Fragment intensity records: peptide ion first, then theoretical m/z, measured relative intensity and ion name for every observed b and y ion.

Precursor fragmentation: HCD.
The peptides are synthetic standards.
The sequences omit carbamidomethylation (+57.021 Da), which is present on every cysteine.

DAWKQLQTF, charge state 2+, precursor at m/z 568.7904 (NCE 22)
166.0863=91 y1 / 187.0713=10 b2 /
267.1339=100 y2 / 373.1506=13 b3 /
395.1925=15 y3 / 435.7271=18 b7 2+ /
475.7584=11 y7 2+ / 486.2509=74 b8 2+ /
636.3351=10 y5 / 742.3882=41 b6 /
764.4301=23 y6 / 870.4468=86 b7 /
950.5094=22 y7 / 971.4945=40 b8

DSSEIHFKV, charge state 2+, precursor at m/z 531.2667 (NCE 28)
118.0863=15 y1 / 203.0663=65 b2 /
246.1812=44 y2 / 265.6579=1 y4 2+ /
290.0983=7 b3 / 322.2000=4 y5 2+ /
386.7213=7 y6 2+ / 393.2496=54 y3 /
419.1409=32 b4 / 430.2372=69 y7 2+ /
472.7273=15 b8 2+ / 473.7533=63 y8 2+ /
530.3085=80 y4 / 532.2249=10 b5 /
643.3926=50 y5 / 669.2839=40 b6 /
772.4352=40 y6 / 816.3522=24 b7 /
859.4672=100 y7 / 944.4472=12 b8 /
946.4993=7 y8

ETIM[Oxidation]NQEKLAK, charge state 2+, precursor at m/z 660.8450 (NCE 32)
147.1128=96 y1 / 218.1499=97 y2 /
231.0975=56 b2 / 331.2340=57 y3 /
344.1816=12 b3 / 415.7402=6 y7 2+ /
459.3289=48 y4 / 489.2579=56 y8 2+ /
491.2170=8 b4 / 545.7999=53 y9 2+ /
588.3715=42 y5 / 596.3237=27 y10 2+ /
716.4301=32 y6 / 830.4730=100 y7 /
862.3611=10 b7 / 977.5084=83 y8 /
1090.5925=21 y9 / 1103.5402=10 b9 /
1174.5773=9 b10

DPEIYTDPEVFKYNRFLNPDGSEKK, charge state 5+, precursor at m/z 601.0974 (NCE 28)
147.1128=17 y1 / 213.0870=36 b2 /
274.6556=24 y5 2+ / 275.2078=13 y2 /
342.1296=100 b3 / 380.6954=22 y7 2+ /
404.2504=3 y3 / 455.2137=38 b4 /
491.2824=4 y4 / 548.3038=32 y5 /
565.9653=5 y14 3+ / 614.9881=13 y15 3+ /
618.2770=14 b5 / 648.0109=19 y16 3+ /
663.3308=6 y6 / 691.0251=6 y17 3+ /
702.8651=5 y12 2+ / 719.3246=10 b6 /
723.3760=98 y18 3+ / 748.0320=7 b18 3+ /
760.3835=8 y7 / 761.7183=46 y19 3+ /
784.3968=7 y13 2+ / 795.4009=71 y20 3+ /
834.3516=13 b7 / 848.4443=7 y14 2+ /
849.7553=22 y21 3+ / 921.9785=8 y15 2+

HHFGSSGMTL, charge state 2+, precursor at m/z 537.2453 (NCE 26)
132.1019=41 y1 / 233.1496=73 y2 /
275.1251=15 b2 / 355.6539=16 b7 2+ /
421.1741=12 b8 2+ / 710.3005=46 b7 /
841.3410=100 b8

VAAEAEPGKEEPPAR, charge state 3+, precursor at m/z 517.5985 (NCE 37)
171.1128=48 b2 / 175.1190=21 y1 /
220.6344=3 y4 2+ / 242.1499=10 b3 /
343.2088=5 y3 / 413.7245=6 y7 2+ /
440.2616=75 y4 / 442.2296=11 b5 /
442.2352=11 y8 2+ / 490.7616=100 y9 2+ /
555.2829=5 y10 2+ / 569.3042=17 y5 /
571.2722=4 b6 / 590.8015=8 y11 2+ /
655.3228=7 y12 2+ / 690.8413=17 y13 2+ /
698.3468=27 y6 / 725.3464=3 b8 /
726.3599=13 y14 2+ / 826.4418=5 y7 /
883.4632=17 y8 / 980.5160=85 y9 /
1109.5586=7 y10 / 1180.5957=4 y11

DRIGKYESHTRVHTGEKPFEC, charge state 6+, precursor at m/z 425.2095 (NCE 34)
179.0485=100 y1 / 272.1353=36 b2 /
285.6715=4 b5 2+ / 362.8491=4 b9 3+ /
367.2032=19 b6 2+ / 385.2194=15 b3 /
431.7245=14 b7 2+ / 442.2408=51 b4 /
448.5653=10 b11 3+ / 475.2405=10 b8 2+ /
481.5881=11 b12 3+ / 527.2745=55 b13 3+ /
543.7700=13 b9 2+ / 570.3358=44 b5 /
579.9642=23 b15 3+ / 622.9783=72 b16 3+ /
665.6767=9 b17 3+ / 672.3444=18 b11 2+ /
790.4080=10 b13 2+ / 933.9639=11 b16 2+

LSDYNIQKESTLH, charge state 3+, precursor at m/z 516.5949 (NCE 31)
156.0768=100 y1 / 201.1234=24 b2 /
269.1608=11 y2 / 316.1503=4 b3 /
357.6927=3 y6 2+ / 370.2085=4 y3 /
421.7220=2 y7 2+ / 457.2405=10 y4 /
478.2640=4 y8 2+ / 479.2137=1 b4 /
535.2855=14 y9 2+ / 546.2720=1 b9 2+ /
586.2831=12 y5 / 593.2566=8 b5 /
616.8171=29 y10 2+ / 640.3119=1 b11 2+ /
674.3306=44 y11 2+ / 706.3406=1 b6 /
714.3781=14 y6 / 717.8466=93 y12 2+ /
834.3992=1 b7 / 842.4366=12 y7 /
955.5208=6 y8 / 1069.5636=4 y9 /
1232.6270=1 y10 / 1279.6165=4 b11

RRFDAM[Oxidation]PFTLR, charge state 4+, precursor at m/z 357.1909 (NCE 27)
175.1190=24 y1 / 265.1306=10 b6 3+ /
288.1561=46 b4 2+ / 288.2030=13 y2 /
317.1896=2 y5 2+ / 323.6746=88 b5 2+ /
389.2507=66 y3 / 397.1923=100 b6 2+ /
445.7187=1 b7 2+ / 536.3191=7 y4 /
633.3719=9 y5 / 646.3420=1 b5

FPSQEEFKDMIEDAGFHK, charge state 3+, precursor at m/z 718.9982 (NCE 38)
147.1128=36 y1 / 245.1284=39 b2 /
284.1717=100 y2 / 332.1605=6 b3 /
431.2401=9 y3 / 460.2191=4 b4 /
488.2616=31 y4 / 554.7509=14 b9 2+ /
559.2987=76 y5 / 589.2617=13 b5 /
645.8110=4 y11 2+ / 674.3256=42 y6 /
719.3452=39 y12 2+ / 803.3682=69 y7 /
848.3878=5 y14 2+ / 865.3727=17 b7 /
916.4523=35 y8 / 955.9331=10 y16 2+ /
1047.4928=25 y9 / 1108.4945=11 b9 /
1162.5198=34 y10 / 1290.6147=10 y11 /
1481.6617=4 b12

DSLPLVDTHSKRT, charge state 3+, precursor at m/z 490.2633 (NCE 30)
120.0655=3 y1 / 203.0663=8 b2 /
246.1505=1 y4 2+ / 276.1666=1 y2 /
314.6799=1 y5 2+ / 316.1503=1 b3 /
365.2037=7 y6 2+ / 404.2616=1 y3 /
413.2031=1 b4 / 422.7172=3 y7 2+ /
472.2514=16 y8 2+ / 491.2936=4 y4 /
526.2871=1 b5 / 528.7935=14 y9 2+ /
577.3198=100 y10 2+ / 625.3555=1 b6 /
628.3525=3 y5 / 633.8619=5 y11 2+ /
677.3779=1 y12 2+ / 729.4002=5 y6 /
844.4272=6 y7 / 943.4955=6 y8 /
1056.5796=1 y9